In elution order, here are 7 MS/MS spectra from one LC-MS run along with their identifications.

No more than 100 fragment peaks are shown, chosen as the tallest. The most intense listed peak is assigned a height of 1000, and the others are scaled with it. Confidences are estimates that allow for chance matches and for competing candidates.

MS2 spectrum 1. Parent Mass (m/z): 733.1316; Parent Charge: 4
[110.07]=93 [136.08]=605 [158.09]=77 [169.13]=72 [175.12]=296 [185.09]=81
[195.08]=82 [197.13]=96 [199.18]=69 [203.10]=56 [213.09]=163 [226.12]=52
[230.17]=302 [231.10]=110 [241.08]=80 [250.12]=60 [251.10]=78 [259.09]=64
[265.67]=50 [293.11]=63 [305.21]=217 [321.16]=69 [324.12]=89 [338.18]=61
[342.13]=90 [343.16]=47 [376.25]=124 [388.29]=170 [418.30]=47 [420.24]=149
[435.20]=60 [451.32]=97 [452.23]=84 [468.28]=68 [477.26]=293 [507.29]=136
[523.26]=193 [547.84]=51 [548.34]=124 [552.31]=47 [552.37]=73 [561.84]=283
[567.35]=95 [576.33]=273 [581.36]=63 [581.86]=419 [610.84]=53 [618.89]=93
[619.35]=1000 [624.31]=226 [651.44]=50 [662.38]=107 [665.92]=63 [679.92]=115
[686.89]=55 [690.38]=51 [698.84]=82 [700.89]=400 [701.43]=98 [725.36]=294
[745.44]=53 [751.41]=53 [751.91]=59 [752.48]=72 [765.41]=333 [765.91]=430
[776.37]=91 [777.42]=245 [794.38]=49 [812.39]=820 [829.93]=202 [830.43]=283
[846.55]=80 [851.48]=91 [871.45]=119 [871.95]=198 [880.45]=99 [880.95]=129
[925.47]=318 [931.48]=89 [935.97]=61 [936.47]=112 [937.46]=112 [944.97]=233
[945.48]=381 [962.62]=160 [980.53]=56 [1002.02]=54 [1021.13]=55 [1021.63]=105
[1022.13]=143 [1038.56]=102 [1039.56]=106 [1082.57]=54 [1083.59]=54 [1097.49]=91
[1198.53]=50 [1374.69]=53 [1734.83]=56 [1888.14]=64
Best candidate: [+304.2071]-YVYK[+304.2071]PVMNQTC[+57.0215]C[+57.0215]PQYTIR
Match confidence: confident, 99%
Modified residues: a TMTpro tag on the N-terminus, a TMTpro tag on K4, carbamidomethylation on C11 and carbamidomethylation on C12 | Theoretical neutral mass: 2928.4946 Da | Explained intensity: 17% | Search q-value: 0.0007
Fragment annotation:
* 136.08 = imm Y
* 581.86 = b4^2
* 175.12 = y1
* 777.42 = y6
* 305.21 = whole tag
* 679.92 = b6^2
* 937.46 = y7
* 567.35 = b2
* 1097.49 = y8
* 158.09 = y1-17
* 468.28 = b1
* 745.44 = b7^2
* 1198.53 = y9
* 552.31 = y4
Probably co-isolated: [+304.2071]-DGVNK[+304.2071]DYEETELISTTANYR, charge 4, m/z 732.38; its peaks: y2 338.18, y3 452.23, b2 477.26, y4 523.26, b3 576.33, y5 624.31, b4 690.38, y6 725.36, y7 812.39, y8 925.47, y9 1038.56

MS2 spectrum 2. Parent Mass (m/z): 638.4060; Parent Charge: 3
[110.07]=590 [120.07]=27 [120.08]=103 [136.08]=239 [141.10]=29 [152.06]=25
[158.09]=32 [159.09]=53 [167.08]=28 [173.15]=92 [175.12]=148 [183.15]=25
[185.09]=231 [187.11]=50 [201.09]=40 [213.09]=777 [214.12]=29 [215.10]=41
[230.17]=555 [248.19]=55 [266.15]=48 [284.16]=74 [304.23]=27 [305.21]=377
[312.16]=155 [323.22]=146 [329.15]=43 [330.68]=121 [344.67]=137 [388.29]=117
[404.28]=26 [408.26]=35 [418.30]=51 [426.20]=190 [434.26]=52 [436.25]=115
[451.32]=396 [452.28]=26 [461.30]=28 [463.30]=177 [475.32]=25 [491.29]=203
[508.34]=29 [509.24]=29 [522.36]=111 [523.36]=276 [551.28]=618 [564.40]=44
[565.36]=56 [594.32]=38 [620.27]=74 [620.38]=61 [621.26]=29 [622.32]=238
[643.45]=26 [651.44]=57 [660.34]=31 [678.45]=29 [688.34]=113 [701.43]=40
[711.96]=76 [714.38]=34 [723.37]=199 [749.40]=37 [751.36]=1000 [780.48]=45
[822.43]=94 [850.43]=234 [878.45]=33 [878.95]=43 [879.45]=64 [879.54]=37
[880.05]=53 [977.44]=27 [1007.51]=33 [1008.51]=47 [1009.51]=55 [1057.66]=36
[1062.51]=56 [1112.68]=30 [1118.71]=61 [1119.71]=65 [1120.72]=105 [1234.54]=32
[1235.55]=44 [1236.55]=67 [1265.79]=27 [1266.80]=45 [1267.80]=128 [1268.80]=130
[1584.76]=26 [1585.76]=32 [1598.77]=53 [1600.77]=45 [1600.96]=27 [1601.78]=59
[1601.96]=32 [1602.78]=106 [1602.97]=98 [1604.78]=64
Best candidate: [+304.2071]-WPIK[+304.2071]ESLK[+304.2071]
Match confidence: fairly confident, 90%
Modified residues: a TMTpro tag on the N-terminus, a TMTpro tag on K4 and a TMTpro tag on K8 | Theoretical neutral mass: 1912.1968 Da | Explained intensity: 13% | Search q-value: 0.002
Fragment annotation:
* 451.32 = y1
* 305.21 = whole tag
* 491.29 = b1
* 463.30 = a1
* 711.96 = y7^2
* 651.44 = y3
* 159.09 = imm W
* 780.48 = y4
* 564.40 = y2
* 701.43 = b3

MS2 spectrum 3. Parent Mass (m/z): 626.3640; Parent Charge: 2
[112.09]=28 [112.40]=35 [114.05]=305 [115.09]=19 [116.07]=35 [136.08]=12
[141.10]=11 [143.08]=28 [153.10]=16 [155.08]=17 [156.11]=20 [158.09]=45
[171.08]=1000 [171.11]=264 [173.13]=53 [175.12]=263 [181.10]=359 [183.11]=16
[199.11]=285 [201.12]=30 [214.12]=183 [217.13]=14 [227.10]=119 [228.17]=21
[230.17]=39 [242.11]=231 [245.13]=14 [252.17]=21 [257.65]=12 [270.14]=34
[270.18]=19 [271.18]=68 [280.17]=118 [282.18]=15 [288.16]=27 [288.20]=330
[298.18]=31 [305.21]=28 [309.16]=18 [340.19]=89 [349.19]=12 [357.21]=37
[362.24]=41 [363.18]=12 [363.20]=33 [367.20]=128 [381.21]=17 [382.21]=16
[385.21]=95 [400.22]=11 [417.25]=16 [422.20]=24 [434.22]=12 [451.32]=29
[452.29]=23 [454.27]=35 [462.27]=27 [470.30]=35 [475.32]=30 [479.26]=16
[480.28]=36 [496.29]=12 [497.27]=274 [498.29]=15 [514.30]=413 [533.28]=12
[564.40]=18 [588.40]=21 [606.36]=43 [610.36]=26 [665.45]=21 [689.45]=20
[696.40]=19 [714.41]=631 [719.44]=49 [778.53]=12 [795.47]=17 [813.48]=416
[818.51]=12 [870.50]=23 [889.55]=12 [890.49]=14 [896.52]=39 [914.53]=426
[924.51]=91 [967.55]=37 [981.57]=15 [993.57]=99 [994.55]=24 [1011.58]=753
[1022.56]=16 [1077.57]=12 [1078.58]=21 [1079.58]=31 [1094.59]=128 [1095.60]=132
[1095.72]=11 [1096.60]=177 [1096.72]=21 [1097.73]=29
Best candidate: [+304.2071]-GPFLVAMGR
Match confidence: fairly confident, 90%
Modified residues: a TMTpro tag on the N-terminus | Theoretical neutral mass: 1250.7130 Da | Explained intensity: 6% | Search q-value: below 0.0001
Fragment annotation:
* 175.12 = y1
* 719.44 = b4
* 158.09 = y1-17
* 606.36 = b3
* 362.24 = b1
* 112.09 = imm R-17
* 305.21 = whole tag
* 890.49 = y8
* 889.55 = b6
* 434.22 = y4
* 818.51 = b5
* 533.28 = y5
* 363.18 = y3

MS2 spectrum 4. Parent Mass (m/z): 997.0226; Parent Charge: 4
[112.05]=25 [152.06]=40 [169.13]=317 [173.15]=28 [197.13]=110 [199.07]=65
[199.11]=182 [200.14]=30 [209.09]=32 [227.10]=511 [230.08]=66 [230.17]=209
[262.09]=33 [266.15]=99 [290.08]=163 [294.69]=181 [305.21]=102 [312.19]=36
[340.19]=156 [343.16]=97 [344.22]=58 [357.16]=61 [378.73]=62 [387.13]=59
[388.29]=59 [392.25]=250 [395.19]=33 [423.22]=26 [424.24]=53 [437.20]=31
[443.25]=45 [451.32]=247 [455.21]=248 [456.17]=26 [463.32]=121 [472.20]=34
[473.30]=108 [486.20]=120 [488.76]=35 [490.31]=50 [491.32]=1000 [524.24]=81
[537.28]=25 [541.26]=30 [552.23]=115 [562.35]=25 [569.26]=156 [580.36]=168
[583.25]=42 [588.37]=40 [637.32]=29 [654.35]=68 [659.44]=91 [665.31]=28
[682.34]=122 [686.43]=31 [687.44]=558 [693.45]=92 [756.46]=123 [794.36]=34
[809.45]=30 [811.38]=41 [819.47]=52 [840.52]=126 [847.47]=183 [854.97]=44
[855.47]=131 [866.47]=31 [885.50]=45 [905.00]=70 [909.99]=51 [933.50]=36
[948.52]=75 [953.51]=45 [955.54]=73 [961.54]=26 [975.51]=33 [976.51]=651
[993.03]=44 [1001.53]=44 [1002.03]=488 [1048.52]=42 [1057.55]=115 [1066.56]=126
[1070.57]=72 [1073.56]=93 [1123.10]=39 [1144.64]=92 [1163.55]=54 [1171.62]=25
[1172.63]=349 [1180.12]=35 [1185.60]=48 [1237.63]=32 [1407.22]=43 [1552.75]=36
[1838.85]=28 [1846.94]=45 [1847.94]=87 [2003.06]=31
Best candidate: [+304.2071]-SVPVC[+57.0215]EPVPEIDNIEPSSNK[+304.2071]DDDFLEK[+304.2071]
Match confidence: confident, 99%
Modified residues: a TMTpro tag on the N-terminus, carbamidomethylation on C5, a TMTpro tag on K20 and a TMTpro tag on K27 | Theoretical neutral mass: 3984.0496 Da | Explained intensity: 77% | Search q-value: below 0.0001
Fragment annotation:
* 491.32 = b2
* 976.51 = b6
* 687.44 = b4
* 227.10 = int. EP
* 1002.03 = y12^2
* 1172.63 = b8
* 169.13 = int. VP-28
* 392.25 = b1
* 455.21 = int. PEID
* 451.32 = y1
* 847.47 = b5
* 199.11 = int. EP-28
* 580.36 = y2
* 290.08 = int. C[+57.0215]E
* 569.26 = int. PEIDN
* 340.19 = int. PEI
* 1066.56 = y13^2
* 840.52 = y4
* 682.34 = int. PEIDNI
* 463.32 = a2
* 486.20 = int. PVC[+57.0215]E
* 1057.55 = y13-18^2
* 197.13 = int. VP
* 473.30 = b2-18
* 305.21 = whole tag
* 343.16 = int. IDN
* 1073.56 = b7
* 693.45 = y3
* 1144.64 = a8
* 659.44 = a4
* 948.52 = a6
* 955.54 = y5
* 1070.57 = y6
* 230.08 = int. DN
* 357.16 = int. PVC[+57.0215]
* 387.13 = int. C[+57.0215]EP
* 819.47 = a5
* 909.99 = y10^2
* 1185.60 = y7
* 953.51 = y11^2
* 993.03 = y12-18^2
* 1407.22 = y19^2
* 583.25 = int. PVC[+57.0215]EP
* 588.37 = b3
* 1123.10 = y14^2
* 933.50 = int. PSSNK[+304.2071]D
* 1180.12 = y15^2
* 472.20 = int. EIDN
* 262.09 = int. C[+57.0215]E-28
* 209.09 = int. EP-18
* 1237.63 = y16^2
* 2003.06 = y12
* 866.47 = y9^2
* 809.45 = y8^2
* 423.22 = int. EPVP
* 562.35 = y2-18

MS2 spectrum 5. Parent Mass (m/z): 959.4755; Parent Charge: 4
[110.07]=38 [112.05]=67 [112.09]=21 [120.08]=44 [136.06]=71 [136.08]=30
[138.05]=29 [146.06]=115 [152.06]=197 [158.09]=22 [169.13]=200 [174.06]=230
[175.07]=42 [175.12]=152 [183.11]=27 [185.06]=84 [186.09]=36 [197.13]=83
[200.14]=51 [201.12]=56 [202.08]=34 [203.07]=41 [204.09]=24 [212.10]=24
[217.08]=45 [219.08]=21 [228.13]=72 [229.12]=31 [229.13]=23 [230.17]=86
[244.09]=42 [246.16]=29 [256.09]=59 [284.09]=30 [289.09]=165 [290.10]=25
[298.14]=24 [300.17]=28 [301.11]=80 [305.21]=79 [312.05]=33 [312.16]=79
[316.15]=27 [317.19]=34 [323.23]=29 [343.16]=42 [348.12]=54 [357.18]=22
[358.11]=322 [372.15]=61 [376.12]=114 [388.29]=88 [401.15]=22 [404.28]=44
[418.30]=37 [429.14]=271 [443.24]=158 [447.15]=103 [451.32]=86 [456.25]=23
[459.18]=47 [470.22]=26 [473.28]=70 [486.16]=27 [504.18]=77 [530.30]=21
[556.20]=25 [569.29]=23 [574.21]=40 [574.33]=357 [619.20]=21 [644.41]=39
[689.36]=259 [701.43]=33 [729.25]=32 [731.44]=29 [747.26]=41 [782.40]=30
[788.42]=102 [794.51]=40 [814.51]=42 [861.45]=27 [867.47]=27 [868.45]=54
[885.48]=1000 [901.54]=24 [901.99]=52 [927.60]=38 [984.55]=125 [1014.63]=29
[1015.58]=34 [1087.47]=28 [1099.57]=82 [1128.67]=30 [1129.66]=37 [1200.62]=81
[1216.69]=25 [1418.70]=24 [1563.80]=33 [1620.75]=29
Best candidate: [+42.0106]-MDSAGQDINLNSPNK[+304.2071]GLLSDSMTDVPVDTGVAAR
Match confidence: confident, 99%
Modified residues: acetylation on the N-terminus and a TMTpro tag on K15 | Theoretical neutral mass: 3833.8736 Da | Explained intensity: 79% | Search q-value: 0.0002
Fragment annotation:
* 885.48 = y9
* 574.33 = y6
* 358.11 = b3-18
* 429.14 = b4-18
* 689.36 = y7
* 174.06 = b1
* 169.13 = int. VP-28
* 289.09 = b2
* 443.24 = y9^2
* 175.12 = y1
* 984.55 = y10
* 146.06 = a1
* 376.12 = b3
* 447.15 = b4
* 788.42 = y8
* 185.06 = int. DS-18
* 197.13 = int. VP
* 1099.57 = y11
* 1200.62 = y12
* 301.11 = int. GQD
* 305.21 = whole tag
* 312.16 = int. DVP
* 504.18 = b5
* 228.13 = int. IN
* 473.28 = y5
* 372.15 = int. AGQD
* 201.12 = int. LS
* 348.12 = a3
* 868.45 = y9-17
* 200.14 = int. IN-28
* 217.08 = int. TD
* 343.16 = int. DIN
* 175.07 = int. DS-28
* 244.09 = int. QD
* 814.51 = int. PNK[+304.2071]GL
* 747.26 = b7
* 203.07 = int. DS
* 644.41 = int. PNK[+304.2071]
* 927.60 = int. PNK[+304.2071]GLL
* 186.09 = int. GQ
* 202.08 = int. NS
* 317.19 = y3
* 701.43 = int. PNK[+304.2071]G
* 729.25 = b7-18
* 229.12 = int. DI
* 246.16 = y2
* 1620.75 = y16
* 731.44 = int. SPNK[+304.2071]
* 300.17 = y3-17
* 1087.47 = b10
* 183.11 = int. LS-18
* 316.15 = int. LSD
* 486.16 = b5-18
* 867.47 = y9-18
* 470.22 = int. PVDTG
* 290.10 = int. SDS
* 212.10 = int. PN
* 1418.70 = y14
* 298.14 = int. LSD-18
* 456.25 = int. DINL
* 229.13 = y2-17
* 569.29 = int. PVDTGV
* 158.09 = y1-17
* 357.18 = int. QDI
* 112.09 = imm R-17
* 219.08 = int. SM

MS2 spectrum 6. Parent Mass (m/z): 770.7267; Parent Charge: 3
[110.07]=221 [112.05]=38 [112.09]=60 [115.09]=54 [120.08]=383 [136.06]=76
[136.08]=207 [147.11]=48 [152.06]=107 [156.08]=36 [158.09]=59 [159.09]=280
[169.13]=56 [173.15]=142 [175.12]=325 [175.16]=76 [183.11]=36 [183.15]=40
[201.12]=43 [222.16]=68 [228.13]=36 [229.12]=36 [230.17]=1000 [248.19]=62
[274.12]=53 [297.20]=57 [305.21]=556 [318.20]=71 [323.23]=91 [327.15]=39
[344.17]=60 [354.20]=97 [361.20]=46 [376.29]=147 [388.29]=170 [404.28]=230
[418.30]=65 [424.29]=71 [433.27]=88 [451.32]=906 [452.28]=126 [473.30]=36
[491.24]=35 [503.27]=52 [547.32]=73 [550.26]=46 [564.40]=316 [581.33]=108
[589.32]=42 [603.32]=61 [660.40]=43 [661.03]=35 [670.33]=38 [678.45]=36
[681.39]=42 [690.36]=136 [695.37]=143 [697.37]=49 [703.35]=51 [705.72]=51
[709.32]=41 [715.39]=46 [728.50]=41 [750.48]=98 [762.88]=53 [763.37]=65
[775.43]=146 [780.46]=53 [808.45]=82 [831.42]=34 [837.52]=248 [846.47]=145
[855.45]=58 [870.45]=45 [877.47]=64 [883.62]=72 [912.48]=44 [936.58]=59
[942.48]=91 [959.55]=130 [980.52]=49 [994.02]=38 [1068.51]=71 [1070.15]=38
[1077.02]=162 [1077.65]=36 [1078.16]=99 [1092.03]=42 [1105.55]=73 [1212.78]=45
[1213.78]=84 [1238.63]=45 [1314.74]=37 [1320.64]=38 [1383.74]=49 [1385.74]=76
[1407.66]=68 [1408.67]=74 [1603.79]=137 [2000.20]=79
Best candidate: [+304.2071]-MRDPVSSQYSSFLFWR
Match confidence: confident, 99%
Modified residues: a TMTpro tag on the N-terminus | Theoretical neutral mass: 2309.1588 Da | Explained intensity: 28% | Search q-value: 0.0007
Fragment annotation:
* 305.21 = whole tag
* 120.08 = imm F
* 175.12 = y1
* 159.09 = imm W
* 136.08 = imm Y
* 1603.79 = y13
* 690.36 = b3-17
* 354.20 = b3^2
* 942.48 = y7
* 1408.67 = y11 iso1
* 1105.55 = y8
* 1407.66 = y11
* 763.37 = b11-17^2
* 603.32 = b8^2
* 112.09 = imm R-17
* 344.17 = y2-17
* 158.09 = y1-17
* 855.45 = y6
* 762.88 = b11-18^2
* 361.20 = y2
* 1320.64 = y10
* 491.24 = y3-17

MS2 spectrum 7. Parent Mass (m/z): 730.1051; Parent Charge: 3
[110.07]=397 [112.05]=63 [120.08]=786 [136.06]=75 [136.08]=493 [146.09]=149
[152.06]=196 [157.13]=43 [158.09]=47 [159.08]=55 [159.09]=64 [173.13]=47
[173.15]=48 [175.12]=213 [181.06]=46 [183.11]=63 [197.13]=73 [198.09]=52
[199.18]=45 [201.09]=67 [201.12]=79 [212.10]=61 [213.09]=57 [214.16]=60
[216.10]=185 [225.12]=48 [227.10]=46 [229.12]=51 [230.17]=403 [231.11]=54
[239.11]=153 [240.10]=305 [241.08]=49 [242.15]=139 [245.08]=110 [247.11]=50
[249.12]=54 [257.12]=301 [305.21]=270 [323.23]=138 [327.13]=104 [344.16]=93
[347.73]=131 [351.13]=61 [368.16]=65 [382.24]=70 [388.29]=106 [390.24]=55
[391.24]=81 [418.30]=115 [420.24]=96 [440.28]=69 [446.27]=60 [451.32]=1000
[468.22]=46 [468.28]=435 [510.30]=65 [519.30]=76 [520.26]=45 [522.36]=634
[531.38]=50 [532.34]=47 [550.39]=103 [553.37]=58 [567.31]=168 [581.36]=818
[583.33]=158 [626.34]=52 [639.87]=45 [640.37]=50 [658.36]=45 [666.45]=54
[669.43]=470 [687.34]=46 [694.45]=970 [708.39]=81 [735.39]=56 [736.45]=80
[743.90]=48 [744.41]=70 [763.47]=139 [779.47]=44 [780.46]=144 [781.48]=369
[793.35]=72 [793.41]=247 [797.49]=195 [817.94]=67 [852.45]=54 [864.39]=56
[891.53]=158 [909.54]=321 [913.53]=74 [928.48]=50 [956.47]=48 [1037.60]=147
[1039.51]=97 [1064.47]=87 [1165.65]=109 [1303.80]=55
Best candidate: [+304.2071]-YILSQQQLLQFAK[+304.2071]
Match confidence: confident, 99%
Modified residues: a TMTpro tag on the N-terminus and a TMTpro tag on K13 | Theoretical neutral mass: 2187.2913 Da | Explained intensity: 58% | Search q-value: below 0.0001
Fragment annotation:
* 451.32 = y1
* 694.45 = b3
* 581.36 = b2
* 120.08 = imm F
* 522.36 = y2
* 136.08 = imm Y
* 669.43 = y3
* 468.28 = b1
* 781.48 = b4
* 909.54 = b5
* 257.12 = int. QQ
* 305.21 = whole tag
* 797.49 = y4
* 216.10 = int. SQ
* 891.53 = b5-18
* 1037.60 = b6
* 780.46 = y4-17
* 763.47 = b4-18
* 242.15 = int. QL
* 1165.65 = b7
* 344.16 = int. SQQ
* 201.12 = int. LS
* 440.28 = a1
* 183.11 = int. LS-18
* 214.16 = int. QL-28
* 553.37 = a2
* 666.45 = a3
* 198.09 = int. SQ-18
* 173.13 = int. LS-28
* 779.47 = y4-18

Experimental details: The sample under study is from Homo sapiens. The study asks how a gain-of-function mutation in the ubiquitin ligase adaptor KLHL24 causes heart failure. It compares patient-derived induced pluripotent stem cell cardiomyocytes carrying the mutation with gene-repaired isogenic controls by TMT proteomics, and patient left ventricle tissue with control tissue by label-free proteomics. Proteins were digested with trypsin. Fragmentation was carried out by HCD, with Orbitrap Exploris 480 as the instrument.